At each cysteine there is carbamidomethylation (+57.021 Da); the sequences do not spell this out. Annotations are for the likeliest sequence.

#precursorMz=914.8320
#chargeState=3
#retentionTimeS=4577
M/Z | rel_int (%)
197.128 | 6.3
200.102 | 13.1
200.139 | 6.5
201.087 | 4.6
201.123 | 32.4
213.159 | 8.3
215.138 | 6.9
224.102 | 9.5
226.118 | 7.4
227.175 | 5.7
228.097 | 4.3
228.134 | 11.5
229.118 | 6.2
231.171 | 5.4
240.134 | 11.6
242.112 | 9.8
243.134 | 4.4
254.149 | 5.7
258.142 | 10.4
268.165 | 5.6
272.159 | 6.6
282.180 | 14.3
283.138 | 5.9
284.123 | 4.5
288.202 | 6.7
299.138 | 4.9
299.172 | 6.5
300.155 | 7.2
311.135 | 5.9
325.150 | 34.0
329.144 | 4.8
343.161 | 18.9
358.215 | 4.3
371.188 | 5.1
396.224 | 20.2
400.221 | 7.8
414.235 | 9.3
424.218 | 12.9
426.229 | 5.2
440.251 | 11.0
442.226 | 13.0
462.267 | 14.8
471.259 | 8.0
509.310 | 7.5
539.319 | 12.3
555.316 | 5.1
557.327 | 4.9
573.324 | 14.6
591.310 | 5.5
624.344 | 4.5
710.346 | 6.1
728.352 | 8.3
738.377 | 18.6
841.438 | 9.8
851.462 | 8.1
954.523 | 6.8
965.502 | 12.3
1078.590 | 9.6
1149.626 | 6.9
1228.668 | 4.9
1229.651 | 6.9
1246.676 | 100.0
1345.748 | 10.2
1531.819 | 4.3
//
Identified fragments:
mz,ion
197.128,internal VP
200.102,internal AQ
200.139,internal LN-CO
201.087,internal AE
201.123,b2
213.159,internal LV
215.138,internal EI-CO
227.175,internal IL
228.134,internal LN
240.134,internal VGT-H2O
243.134,internal EI
254.149,b3-H2O
258.142,internal VGT
268.165,internal VPA
272.159,b3
282.180,internal PAL
288.202,y2
299.172,internal ALN
329.144,internal AGAE
396.224,internal PALN
400.221,b4
426.229,y7++
462.267,y4
471.259,b5
509.310,internal PALNI
591.310,y5
710.346,b8-H2O
728.352,b8
738.377,y6
841.438,b9
851.462,y7
954.523,b10
965.502,y8
1078.590,y9
1149.626,y10
1228.668,y11-H2O
1229.651,y11-NH3
1246.676,y11
1345.748,y12
1531.819,y13
Best hit: SLAQAGAEILVGTWVPALNIFESSLR (almost certain)
Chemical formula: C125H200N32O37
Error: -0.4 ppm
Cleavages seen: 18 of 25
Observed mass: 2741.474 Da
Order not shown by the fragments: S1-L2, G6-E8, V11-T13, L25-R26

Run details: Proteins were digested with trypsin. Precursors were fragmented using HCD.